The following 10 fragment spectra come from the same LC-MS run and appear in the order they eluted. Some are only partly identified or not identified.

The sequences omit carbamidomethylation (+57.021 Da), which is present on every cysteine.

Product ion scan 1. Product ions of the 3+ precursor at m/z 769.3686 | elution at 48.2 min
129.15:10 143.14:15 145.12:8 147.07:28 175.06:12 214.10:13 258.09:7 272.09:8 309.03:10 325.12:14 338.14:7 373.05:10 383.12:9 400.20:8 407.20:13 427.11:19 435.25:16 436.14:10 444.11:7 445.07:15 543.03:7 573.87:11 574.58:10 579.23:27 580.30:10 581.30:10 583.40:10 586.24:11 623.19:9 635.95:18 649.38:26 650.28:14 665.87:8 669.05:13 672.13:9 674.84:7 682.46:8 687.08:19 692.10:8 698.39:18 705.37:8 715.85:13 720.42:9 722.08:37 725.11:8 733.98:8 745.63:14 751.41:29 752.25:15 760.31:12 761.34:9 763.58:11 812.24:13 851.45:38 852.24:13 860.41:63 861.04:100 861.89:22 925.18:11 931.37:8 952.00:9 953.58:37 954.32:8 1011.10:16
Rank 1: AAAADGEPLHNEEERAGAGQVGR picked at isotope +1
Confidence: 0.99
Monoisotopic mass: 2304.0843 Da; Organism: Mus musculus; Observed mass: 2305.084 Da (M+1 peak); Residues whose order the peaks leave open: L9-H10, N11-G22
Labelled peaks:
143.14,b2
175.06,y1
214.10,b3
400.20,b5
586.24,b7
687.08,y13++
698.39,y8-NH3 or y20+++
722.08,y21+++
745.63,y22+++
812.24,y15++
925.18,y17++
953.58,y18++
1011.10,y19++

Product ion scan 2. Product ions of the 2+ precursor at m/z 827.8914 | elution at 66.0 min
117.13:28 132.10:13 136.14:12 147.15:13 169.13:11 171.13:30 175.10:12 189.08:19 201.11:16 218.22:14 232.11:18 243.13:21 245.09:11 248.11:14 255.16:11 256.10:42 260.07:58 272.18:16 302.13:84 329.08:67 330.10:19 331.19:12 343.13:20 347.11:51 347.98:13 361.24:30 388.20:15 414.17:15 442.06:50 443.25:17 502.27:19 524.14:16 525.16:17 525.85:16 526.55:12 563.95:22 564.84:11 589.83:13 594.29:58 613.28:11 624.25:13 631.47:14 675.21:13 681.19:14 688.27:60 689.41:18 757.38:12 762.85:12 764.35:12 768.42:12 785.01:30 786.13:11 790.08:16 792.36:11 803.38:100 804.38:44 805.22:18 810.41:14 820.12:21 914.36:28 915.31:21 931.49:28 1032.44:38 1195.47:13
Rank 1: VCSIYTQN[Deamidated]GENGLAK
Confidence: 0.95
Monoisotopic mass: 1653.7668 Da; Organism: Mus musculus; Observed mass: 1653.768 Da; Residues whose order the peaks leave open: V1-C2, G9-E10
Labelled peaks:
136.14,Imm-Y
147.15,y1
201.11,y2-NH3
218.22,y2
232.11,a2
260.07,b2
329.08,b3-H2O
331.19,y3
347.11,b3
388.20,y4
502.27,y5
613.28,y6-H2O
688.27,y7
689.41,y7 isotope
803.38,y8
804.38,y8 isotope
914.36,y9-NH3
931.49,y9
1032.44,y10
1195.47,y11

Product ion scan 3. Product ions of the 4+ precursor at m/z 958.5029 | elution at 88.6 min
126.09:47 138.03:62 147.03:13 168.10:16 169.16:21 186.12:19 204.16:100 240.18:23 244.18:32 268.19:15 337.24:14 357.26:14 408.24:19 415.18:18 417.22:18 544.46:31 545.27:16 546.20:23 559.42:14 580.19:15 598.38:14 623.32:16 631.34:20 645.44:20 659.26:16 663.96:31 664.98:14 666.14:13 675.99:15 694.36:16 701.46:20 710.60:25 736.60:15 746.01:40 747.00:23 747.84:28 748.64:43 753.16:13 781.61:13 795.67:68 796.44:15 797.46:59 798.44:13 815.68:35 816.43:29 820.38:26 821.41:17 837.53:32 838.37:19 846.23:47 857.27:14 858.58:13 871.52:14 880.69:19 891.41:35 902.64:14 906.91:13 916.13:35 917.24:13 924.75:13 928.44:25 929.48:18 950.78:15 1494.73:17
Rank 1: unidentified
Observed mass: 3829.982 Da

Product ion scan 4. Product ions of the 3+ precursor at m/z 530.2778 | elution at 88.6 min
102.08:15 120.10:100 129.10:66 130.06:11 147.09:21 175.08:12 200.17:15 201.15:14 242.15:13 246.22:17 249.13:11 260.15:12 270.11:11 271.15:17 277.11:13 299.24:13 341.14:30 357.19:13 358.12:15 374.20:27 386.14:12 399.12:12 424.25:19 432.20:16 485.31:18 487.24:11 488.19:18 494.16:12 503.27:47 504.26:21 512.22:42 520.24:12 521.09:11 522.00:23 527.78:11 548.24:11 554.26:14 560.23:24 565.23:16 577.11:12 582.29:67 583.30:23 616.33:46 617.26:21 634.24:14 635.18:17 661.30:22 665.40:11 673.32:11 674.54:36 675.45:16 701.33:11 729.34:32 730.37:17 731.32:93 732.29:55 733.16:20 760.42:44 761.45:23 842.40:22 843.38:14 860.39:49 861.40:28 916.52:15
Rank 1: KIPN[Deamidated]GAFEDLENLK
Confidence: 0.90
Monoisotopic mass: 1587.8144 Da; Organism: Mus musculus; Observed mass: 1587.812 Da; Residues whose order the peaks leave open: K1-I2, P3-A6
Labelled peaks:
120.10,Imm-F
129.10,y1-H2O
147.09,y1
242.15,b2
260.15,y2
374.20,y3
487.24,b9++
503.27,y4
554.26,a6
565.23,b6-NH3
582.29,b6
583.30,b6 isotope
616.33,y5
617.26,y5 isotope
665.40,b12++ or y12-H2O++
674.54,y12++
729.34,b7
730.37,b7 isotope
731.32,y6
732.29,y6 isotope
860.39,y7
861.40,y7 isotope

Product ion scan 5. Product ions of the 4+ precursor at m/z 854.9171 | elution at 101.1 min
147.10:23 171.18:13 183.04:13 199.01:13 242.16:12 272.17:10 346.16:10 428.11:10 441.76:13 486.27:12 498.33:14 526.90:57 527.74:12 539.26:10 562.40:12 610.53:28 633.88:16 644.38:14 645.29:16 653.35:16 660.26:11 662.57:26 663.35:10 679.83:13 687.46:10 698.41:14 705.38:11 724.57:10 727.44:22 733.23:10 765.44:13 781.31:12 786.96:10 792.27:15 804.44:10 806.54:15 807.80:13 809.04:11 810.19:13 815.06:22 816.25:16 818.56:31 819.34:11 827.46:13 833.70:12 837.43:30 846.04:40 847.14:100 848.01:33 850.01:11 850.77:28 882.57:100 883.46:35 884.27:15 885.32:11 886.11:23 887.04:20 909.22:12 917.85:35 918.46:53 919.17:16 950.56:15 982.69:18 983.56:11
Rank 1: TPVVQDLELGALSEEAAGGDEDREKEILM[Oxidation]ER picked at isotope +1
Confidence: 0.25
Runners-up: TPVVQ[Deamidated]DLELGALSEEAAGGDEDREKEILM[Oxidation]ER, probability 0.15
Observed mass: 3415.639 Da (M+1 peak)
Labelled peaks under the best match:
171.18,a2
199.01,b2
526.90,b10++
806.54,y6
847.14,y14++
882.57,y15++ or b8
917.85,y16++
982.69,y17++

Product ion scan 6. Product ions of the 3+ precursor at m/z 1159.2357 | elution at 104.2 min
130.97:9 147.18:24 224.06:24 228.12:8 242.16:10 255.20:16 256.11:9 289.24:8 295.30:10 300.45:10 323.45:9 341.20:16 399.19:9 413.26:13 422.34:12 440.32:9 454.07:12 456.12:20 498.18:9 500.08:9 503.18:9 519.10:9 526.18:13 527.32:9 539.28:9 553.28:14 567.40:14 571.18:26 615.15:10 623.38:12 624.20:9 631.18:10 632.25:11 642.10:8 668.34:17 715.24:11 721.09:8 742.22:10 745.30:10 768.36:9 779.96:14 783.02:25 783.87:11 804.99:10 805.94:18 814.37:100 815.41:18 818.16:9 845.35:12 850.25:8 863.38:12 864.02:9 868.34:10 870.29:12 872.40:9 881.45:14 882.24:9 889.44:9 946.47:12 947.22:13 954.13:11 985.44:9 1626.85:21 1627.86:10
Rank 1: GLQNIDPENDPDVTPGSVPTGPTINTTIQDVNR picked at isotope +1
Confidence: 0.50
Runners-up: GLQNIDPENDPDVTPGSVPTGPTIN[Deamidated]TTIQDVNR, probability 0.10; GLQNIDPENDPDVTPGSVPTGPTINTTIQ[Deamidated]DVNR, probability 0.10; GLQN[Deamidated]IDPENDPDVTPGSVPTGPTINTTIQDVNR, probability 0.05
Observed mass: 3474.685 Da (M+1 peak)
Labelled peaks under the best match:
289.24,y2
413.26,b4
503.18,y4
526.18,b5
623.38,b6-H2O
631.18,y5
814.37,y15++
845.35,y7
863.38,y16++
946.47,y8
1626.85,y15
1627.86,y15 isotope

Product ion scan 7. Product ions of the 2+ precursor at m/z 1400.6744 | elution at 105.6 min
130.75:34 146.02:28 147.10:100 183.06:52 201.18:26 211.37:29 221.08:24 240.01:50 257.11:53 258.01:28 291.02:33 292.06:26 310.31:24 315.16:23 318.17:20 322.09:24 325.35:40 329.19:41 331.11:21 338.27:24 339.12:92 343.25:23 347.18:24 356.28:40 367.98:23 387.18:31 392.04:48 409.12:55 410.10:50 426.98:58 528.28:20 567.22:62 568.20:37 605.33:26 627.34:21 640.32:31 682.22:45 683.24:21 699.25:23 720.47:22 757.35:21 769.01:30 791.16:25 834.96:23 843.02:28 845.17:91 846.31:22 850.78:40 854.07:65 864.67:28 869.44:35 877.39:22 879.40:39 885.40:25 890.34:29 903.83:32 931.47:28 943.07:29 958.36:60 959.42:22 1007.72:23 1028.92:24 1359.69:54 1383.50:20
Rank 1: QQVAPM[Oxidation]DDETGKELVLALYDYQEK picked at isotope +1
Confidence: 0.90
Monoisotopic mass: 2798.3320 Da; Organism: Mus musculus; Observed mass: 2799.334 Da (M+1 peak); Residues whose order the peaks leave open: V3-D7, D8-E9, G11-A17, Y21-E23
Labelled peaks:
147.10,y1
240.01,b2-NH3
257.11,b2
339.12,b3-NH3
409.12,b4-H2O
567.22,y4
682.22,y5
683.24,y5 isotope
834.96,y14++
845.17,y6
846.31,y6 isotope
885.40,y15++
958.36,y7
959.42,y7 isotope
1007.72,y17++

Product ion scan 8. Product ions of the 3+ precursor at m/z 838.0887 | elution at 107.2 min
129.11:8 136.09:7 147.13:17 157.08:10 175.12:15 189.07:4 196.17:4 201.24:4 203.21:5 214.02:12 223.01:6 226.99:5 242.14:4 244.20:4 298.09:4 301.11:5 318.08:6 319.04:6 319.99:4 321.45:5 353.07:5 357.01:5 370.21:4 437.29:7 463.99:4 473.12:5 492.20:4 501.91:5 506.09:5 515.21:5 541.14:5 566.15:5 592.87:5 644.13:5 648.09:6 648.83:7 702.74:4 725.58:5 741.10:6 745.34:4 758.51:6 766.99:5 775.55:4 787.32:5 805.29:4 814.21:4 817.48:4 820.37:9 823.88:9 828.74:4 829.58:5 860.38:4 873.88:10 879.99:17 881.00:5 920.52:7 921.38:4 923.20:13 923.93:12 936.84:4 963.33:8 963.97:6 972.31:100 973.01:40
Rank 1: unassigned
Observed mass: 2511.244 Da

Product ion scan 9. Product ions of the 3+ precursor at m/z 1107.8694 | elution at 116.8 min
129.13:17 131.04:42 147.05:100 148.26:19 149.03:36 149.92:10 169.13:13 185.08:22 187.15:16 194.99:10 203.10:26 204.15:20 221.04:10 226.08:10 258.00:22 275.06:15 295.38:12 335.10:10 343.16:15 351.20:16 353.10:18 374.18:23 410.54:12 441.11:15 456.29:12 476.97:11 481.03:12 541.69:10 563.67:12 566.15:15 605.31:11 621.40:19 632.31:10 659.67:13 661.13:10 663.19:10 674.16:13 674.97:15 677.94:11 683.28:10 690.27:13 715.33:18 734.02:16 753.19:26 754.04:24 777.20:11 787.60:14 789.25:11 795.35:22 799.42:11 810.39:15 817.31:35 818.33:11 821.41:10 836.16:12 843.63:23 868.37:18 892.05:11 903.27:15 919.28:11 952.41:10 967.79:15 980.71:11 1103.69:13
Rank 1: unassigned
Observed mass: 3320.586 Da

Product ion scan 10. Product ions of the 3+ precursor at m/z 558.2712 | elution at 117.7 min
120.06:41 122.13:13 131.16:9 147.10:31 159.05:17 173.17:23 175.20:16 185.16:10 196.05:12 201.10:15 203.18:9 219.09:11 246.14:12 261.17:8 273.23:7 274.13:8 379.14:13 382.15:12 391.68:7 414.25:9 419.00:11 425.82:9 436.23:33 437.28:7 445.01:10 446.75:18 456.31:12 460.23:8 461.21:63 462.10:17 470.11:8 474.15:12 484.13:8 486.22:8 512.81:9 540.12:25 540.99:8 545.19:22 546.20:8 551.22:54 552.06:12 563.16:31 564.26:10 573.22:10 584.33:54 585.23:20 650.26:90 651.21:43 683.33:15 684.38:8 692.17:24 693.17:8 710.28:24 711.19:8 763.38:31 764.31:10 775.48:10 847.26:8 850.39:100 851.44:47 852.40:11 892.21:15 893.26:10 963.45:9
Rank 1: M[Oxidation]ADQTFISIVDW[Trp->Kynurenin]AR
Confidence: 0.90
Monoisotopic mass: 1671.7927 Da; Organism: Mus musculus; Observed mass: 1671.792 Da; Residues whose order the peaks leave open: M1-A2, D3-T5
Labelled peaks:
120.06,Imm-F
175.20,y1
201.10,b2-H2O
219.09,b2
246.14,y2
382.15,y6++
425.82,y7++
436.23,y3
437.28,y3 isotope
446.75,b8-H2O++
545.19,b5-H2O
551.22,y4
552.06,y4 isotope
563.16,b5
564.26,b5 isotope
650.26,y5
651.21,y5 isotope
710.28,b6
711.19,b6 isotope
763.38,y6
764.31,y6 isotope
850.39,y7
851.44,y7 isotope
963.45,y8

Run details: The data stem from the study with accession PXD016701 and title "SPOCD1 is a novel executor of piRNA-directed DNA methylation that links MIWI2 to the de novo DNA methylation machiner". organism=Mus musculus. Sample conditions: material: foetal testis; time: embryonic day 16.5; genotype: wild type; treatment: benzonase; extract: anti-HA immunoprecipitation. The enzyme used for digestion was trypsin. The measurements used Orbitrap Fusion Lumos as the mass spectrometer and HCD for fragmentation. Expect fragment mass errors of up to 0.5 m/z.